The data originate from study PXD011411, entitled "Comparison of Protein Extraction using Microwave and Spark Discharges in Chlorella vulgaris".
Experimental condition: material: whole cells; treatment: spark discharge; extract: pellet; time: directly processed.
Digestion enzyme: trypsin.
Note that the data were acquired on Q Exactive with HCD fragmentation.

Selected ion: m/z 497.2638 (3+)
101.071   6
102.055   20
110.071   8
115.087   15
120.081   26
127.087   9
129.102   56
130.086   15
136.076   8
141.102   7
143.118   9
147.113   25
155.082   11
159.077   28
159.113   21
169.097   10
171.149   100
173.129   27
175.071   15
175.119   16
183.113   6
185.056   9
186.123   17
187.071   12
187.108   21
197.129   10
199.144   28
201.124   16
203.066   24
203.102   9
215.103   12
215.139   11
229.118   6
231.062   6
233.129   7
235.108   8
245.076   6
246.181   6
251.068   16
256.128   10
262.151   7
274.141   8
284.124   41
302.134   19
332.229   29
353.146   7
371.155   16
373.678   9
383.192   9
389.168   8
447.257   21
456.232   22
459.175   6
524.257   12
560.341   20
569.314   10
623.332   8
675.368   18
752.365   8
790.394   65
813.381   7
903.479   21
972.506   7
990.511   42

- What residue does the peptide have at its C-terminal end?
  K = lysine.

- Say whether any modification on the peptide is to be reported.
  Yes. Present: deamidation on N8.

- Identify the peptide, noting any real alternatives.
  1. VVDSVSLN[Deamidated]DLDGKK	0.99

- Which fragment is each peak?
  129.102 [y(1)-H2O]; 130.086 [y(1)-NH3]; 147.113 [y(1)]; 171.149 [a(2)]; 199.144 [b(2)]; 256.128 [int. SVS-H2O]; 274.141 [int. SVS]; 284.124 [int. VDS-H2O]; 302.134 [int. VDS]; 332.229 [y(3)]; 383.192 [b(4)-H2O]; 389.168 [int. DSVS]; 447.257 [y(4)]; 459.175 [int. N[Deamidated]DLD]; 560.341 [y(5)]; 675.368 [y(6)]; 790.394 [y(7)]; 903.479 [y(8)]; 972.506 [y(9)-H2O]; 990.511 [y(9)]